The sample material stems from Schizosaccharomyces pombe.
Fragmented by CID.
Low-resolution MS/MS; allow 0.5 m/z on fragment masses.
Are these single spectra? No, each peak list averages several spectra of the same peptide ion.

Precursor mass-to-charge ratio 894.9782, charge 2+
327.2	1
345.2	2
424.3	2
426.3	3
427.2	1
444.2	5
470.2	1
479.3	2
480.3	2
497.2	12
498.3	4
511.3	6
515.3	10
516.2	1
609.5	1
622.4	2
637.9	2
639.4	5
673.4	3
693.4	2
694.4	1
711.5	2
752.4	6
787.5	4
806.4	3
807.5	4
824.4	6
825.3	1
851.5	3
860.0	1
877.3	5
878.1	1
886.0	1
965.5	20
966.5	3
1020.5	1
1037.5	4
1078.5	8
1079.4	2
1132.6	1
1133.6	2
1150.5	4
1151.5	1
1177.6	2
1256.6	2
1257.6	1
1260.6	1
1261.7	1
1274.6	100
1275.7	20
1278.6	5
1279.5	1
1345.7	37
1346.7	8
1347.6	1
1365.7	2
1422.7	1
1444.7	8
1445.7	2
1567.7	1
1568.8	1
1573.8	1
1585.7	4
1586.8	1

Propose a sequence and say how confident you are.
NTEVAPVINVLQSGYGK 99%

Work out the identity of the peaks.
345.2 is b3 | 444.2 is b4 | 497.2 is b5-H2O | 511.3 is y5 | 515.3 is b5 | 516.2 is b5 iso1 | 637.9 is y12^2 | 639.4 is y6 | 673.4 is y13^2 | 711.5 is b7 | 752.4 is y7 | 787.5 is y15^2 | 806.4 is b8-H2O | 807.5 is b8-NH3 | 824.4 is b8 | 825.3 is b8 iso1 | 851.5 is y8 | 965.5 is y9 | 966.5 is y9 iso1 | 1037.5 is b10 | 1078.5 is y10 | 1079.4 is y10 iso1 | 1150.5 is b11 | 1151.5 is b11 iso1 | 1274.6 is y12 | 1275.7 is y12 iso1 | 1278.6 is b12 | 1279.5 is b12 iso1 | 1345.7 is y13 | 1346.7 is y13 iso1 | 1444.7 is y14 | 1445.7 is y14 iso1 | 1585.7 is b15 | 1586.8 is b15 iso1

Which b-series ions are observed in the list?
b3, b4, b5, b7, b8, b10, b11, b12 and b15.

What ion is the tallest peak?
The ion y12 accounts for m/z 1274.6: the last 12 residues (PVINVLQSGYGK), charge 1+.

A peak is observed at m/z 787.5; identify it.
The peak at m/z 787.5 comes from y15^2, that is, the last 15 residues (EVAPVINVLQSGYGK), charge 2+.